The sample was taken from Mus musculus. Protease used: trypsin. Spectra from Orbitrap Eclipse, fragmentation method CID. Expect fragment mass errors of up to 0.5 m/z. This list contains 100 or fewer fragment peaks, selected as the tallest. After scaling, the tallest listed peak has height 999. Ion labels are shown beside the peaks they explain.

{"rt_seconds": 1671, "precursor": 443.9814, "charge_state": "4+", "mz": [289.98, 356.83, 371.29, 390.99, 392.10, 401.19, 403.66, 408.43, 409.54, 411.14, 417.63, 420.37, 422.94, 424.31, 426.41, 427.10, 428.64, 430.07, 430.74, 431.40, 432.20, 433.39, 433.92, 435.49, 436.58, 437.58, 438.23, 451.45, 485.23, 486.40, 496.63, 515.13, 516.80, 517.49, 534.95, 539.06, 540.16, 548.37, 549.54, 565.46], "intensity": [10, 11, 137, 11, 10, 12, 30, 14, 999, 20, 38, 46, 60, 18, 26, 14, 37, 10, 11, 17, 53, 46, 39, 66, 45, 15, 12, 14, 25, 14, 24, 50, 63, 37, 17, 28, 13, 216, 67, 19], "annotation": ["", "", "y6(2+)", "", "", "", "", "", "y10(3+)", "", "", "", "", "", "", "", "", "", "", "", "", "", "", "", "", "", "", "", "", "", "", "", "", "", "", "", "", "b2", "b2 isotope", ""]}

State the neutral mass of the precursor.
With 1.00728 as the proton mass, (m/z − 1.00728) × 4 = 1771.896 Da.

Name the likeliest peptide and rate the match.
(tmtpro)-QDPHLHPENPER
Conf.: very high